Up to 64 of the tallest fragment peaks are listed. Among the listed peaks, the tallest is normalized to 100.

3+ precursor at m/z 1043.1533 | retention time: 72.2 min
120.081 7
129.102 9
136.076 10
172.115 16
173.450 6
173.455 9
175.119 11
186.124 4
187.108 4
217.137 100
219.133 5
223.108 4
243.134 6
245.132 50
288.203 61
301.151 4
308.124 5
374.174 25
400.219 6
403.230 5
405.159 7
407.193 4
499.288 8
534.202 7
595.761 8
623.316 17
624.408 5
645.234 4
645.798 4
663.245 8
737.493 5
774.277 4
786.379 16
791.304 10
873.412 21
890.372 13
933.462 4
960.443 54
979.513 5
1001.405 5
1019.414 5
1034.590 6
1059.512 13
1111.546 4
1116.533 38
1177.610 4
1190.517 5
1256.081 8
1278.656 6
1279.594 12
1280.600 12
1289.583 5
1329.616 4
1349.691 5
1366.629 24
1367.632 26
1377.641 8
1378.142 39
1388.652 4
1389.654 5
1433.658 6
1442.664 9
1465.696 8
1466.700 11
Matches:
1. MIEPFC(cam)EEQVGKDVVSYGVSSYGYDIR 99%
PTMs: carbamidomethylation on C6; Elemental formula: C138H207N33O46S2; Intensity explained: 73%; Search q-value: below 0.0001; Measured neutral mass: 3126.438 Da; Residues whose order the peaks leave open: M1-I2, P4-V14, G23-Y24
Ion assignments: {"120.08": "immonium F", "136.08": "immonium Y", "175.12": "y1", "186.12": "internal GK", "187.11": "internal VS", "217.14": "a2", "243.13": "internal IE", "245.13": "b2", "288.20": "y2", "301.15": "internal GKD", "308.12": "internal SYG", "374.17": "b3", "400.22": "internal VGKD", "403.23": "y3", "405.16": "internal PFC(cam)", "407.19": "internal VSYG", "534.20": "internal EPFC(cam)", "623.32": "y5", "663.25": "internal PFC(cam)EE", "786.38": "y6", "791.30": "internal PFC(cam)EEQ", "873.41": "y7", "960.44": "y8", "1059.51": "y9", "1116.53": "y10", "1279.59": "y11", "1280.60": "y11 isotope", "1366.63": "y12", "1367.63": "y12 isotope", "1377.64": "y24^2+", "1433.66": "y25-NH3^2+", "1465.70": "y13", "1466.70": "y13 isotope"}

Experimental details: Species in the dataset: Sulfurospirillum multivorans and Sulfurospirillum cavolei NBRC 109482. Proteomics of Sulfurospirillum multivorans and Sulfurospirillum cavolei to study fermentative hydrogen production. Cells were grown on pyruvate alone (fermentation) or pyruvate with fumarate as electron acceptor (respiration), and their proteomes were compared to identify the hydrogenase and enzymes involved in fermentation. Conditions of this sample: material: cells; extract: crude extract, short SDS gel cleanup. Protein digestion was performed with trypsin. Peptides were fragmented with HCD and the spectra were recorded on Orbitrap Fusion.